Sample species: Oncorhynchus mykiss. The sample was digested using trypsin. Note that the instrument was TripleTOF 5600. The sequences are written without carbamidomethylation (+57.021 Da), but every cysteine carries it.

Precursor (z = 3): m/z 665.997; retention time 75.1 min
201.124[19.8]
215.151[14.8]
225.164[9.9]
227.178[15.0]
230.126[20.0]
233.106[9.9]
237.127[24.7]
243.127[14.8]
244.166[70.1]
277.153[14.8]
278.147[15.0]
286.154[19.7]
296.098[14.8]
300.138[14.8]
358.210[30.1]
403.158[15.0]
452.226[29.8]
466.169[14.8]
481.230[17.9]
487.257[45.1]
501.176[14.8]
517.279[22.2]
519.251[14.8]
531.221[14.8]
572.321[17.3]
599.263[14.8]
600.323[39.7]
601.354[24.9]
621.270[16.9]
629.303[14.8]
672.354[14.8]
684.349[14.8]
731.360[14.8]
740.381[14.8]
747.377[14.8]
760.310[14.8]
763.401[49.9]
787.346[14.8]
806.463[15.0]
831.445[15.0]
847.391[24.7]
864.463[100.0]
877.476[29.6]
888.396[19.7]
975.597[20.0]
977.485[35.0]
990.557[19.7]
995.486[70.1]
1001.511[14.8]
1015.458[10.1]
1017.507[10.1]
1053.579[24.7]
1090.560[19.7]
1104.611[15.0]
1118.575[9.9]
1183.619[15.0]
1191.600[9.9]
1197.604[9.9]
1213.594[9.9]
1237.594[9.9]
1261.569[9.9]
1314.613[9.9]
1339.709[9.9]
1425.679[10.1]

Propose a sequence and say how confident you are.
GIVWDTDTLMTYLENPK
P(correct): 0.99

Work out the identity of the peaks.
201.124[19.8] [none]
215.151[14.8] [none]
225.164[9.9] [none]
227.178[15.0] [none]
230.126[20.0] [none]
233.106[9.9] [none]
237.127[24.7] [none]
243.127[14.8] [none]
244.166[70.1] [y2]
277.153[14.8] [none]
278.147[15.0] [none]
286.154[19.7] [none]
296.098[14.8] [none]
300.138[14.8] [none]
358.210[30.1] [y3]
403.158[15.0] [none]
452.226[29.8] [none]
466.169[14.8] [none]
481.230[17.9] [none]
487.257[45.1] [y4]
501.176[14.8] [none]
517.279[22.2] [none]
519.251[14.8] [none]
531.221[14.8] [none]
572.321[17.3] [none]
599.263[14.8] [none]
600.323[39.7] [none]
601.354[24.9] [none]
621.270[16.9] [none]
629.303[14.8] [none]
672.354[14.8] [none]
684.349[14.8] [none]
731.360[14.8] [none]
740.381[14.8] [none]
747.377[14.8] [none]
760.310[14.8] [none]
763.401[49.9] [y6]
787.346[14.8] [none]
806.463[15.0] [none]
831.445[15.0] [none]
847.391[24.7] [none]
864.463[100.0] [y7]
877.476[29.6] [none]
888.396[19.7] [b8]
975.597[20.0] [none]
977.485[35.0] [y8-H2O]
990.557[19.7] [none]
995.486[70.1] [y8]
1001.511[14.8] [b9]
1015.458[10.1] [none]
1017.507[10.1] [none]
1053.579[24.7] [none]
1090.560[19.7] [y9-H2O]
1104.611[15.0] [none]
1118.575[9.9] [none]
1183.619[15.0] [none]
1191.600[9.9] [y10-H2O]
1197.604[9.9] [none]
1213.594[9.9] [none]
1237.594[9.9] [none]
1261.569[9.9] [none]
1314.613[9.9] [none]
1339.709[9.9] [none]
1425.679[10.1] [y12]